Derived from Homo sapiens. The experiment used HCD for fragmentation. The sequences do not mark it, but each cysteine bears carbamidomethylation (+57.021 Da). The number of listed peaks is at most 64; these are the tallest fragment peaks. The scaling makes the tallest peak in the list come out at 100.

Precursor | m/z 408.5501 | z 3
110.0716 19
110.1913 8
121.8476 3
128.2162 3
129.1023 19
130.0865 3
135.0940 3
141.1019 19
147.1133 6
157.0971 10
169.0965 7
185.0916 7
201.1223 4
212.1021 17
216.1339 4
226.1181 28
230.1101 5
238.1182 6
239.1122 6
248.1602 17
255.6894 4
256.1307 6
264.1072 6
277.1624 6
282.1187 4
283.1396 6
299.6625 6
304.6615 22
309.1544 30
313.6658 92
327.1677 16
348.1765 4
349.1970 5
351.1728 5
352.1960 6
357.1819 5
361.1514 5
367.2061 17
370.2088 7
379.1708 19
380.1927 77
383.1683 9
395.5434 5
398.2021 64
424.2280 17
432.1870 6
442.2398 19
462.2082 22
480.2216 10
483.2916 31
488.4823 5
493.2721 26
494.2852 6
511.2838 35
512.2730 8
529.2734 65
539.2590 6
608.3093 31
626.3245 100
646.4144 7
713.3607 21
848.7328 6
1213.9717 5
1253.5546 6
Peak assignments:
* 147.11 = y1
* 248.16 = y2
* 442.24 = y4
* 529.27 = y5
* 626.32 = y6
* 313.67 = y6++
* 713.36 = y7
* 357.18 = y7++
* 169.10 = b2
* 226.12 = b3
* 327.17 = b4
* 398.20 = b5
* 511.28 = b6
* 129.10 = y1-H2O
* 130.09 = y1-NH3
* 367.21 = y3-H2O
* 424.23 = y4-H2O
* 256.13 = y5-H2O++
* 608.31 = y6-H2O
* 304.66 = y6-H2O++
* 348.18 = y7-H2O++
* 309.15 = b4-H2O
* 380.19 = b5-H2O
* 493.27 = b6-H2O
* 141.10 = a2
* 370.21 = a5
* 483.29 = a6
* 157.10 = SP-CO internal
* 185.09 = SP internal
* 201.12 = LS internal
* 239.11 = HT internal
* 264.11 = SGH-H2O internal
* 282.12 = SGH internal
* 379.17 = PSGH internal
* 383.17 = SGHT internal
* 480.22 = PSGHT internal
* 110.07 = imm. H
Rank 1: PAGTALSPSGHTK [99%]
PTMs: none | Mass error: -1.7 ppm | Taxon: Homo sapiens | Observed mass: 1222.628 Da | Order not shown by the fragments: P1-A2, G10-H11